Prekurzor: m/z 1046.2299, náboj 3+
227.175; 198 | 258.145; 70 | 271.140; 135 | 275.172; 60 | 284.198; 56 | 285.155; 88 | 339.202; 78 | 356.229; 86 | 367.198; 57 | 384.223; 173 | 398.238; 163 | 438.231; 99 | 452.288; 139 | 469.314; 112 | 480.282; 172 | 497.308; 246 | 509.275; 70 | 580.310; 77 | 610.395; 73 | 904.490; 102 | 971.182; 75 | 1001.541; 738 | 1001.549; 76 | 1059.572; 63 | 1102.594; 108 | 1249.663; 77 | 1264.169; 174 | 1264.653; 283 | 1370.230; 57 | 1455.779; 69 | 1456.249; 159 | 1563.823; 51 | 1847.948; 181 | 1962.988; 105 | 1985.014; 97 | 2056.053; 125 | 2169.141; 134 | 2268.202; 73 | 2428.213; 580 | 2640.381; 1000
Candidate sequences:
#1 LLGNVLVC(cam)VLAHHFGKEFTPPVQAAYQK [almost certain]
Modifications: carbamidomethylation on C8 | Precursor error: -0.4 ppm | Matched intensity: 84% | Bond coverage: 20 of 27 | Protein: Hemoglobin subunit beta (HBB, P68871) | Position in protein: 106-133
Assignments: b(2) at 227.175; y(2)-NH3 at 258.145; int. GNV at 271.140; y(2) at 275.172; b(3) at 284.198; int. LGN at 285.155; int. LGNV at 384.223; b(4) at 398.238; y(3) at 438.231; a(5) at 469.314; b(5)-NH3 at 480.282; b(5) at 497.308; y(4) at 509.275; y(5) at 580.310; b(6) at 610.395; y(8) at 904.490; y(9) at 1001.541; b(19)-H2O^2 at 1059.572; y(10) at 1102.594; y(11) at 1249.663; y(22)^2 at 1264.169; y(24)^2 at 1370.230; y(26)^2 at 1455.779; y(14) at 1563.823; y(16) at 1847.948; y(17) at 1985.014; y(18) at 2056.053; y(19) at 2169.141; y(20) at 2268.202; y(21) at 2428.213; y(23) at 2640.381

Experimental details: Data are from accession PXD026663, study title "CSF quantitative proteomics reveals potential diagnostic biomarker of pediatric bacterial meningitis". Source organism: Homo sapiens. The digesting enzyme was trypsin. These spectra were measured on Q Exactive. The software merged each recognised isotope cluster into one peak at charge 1.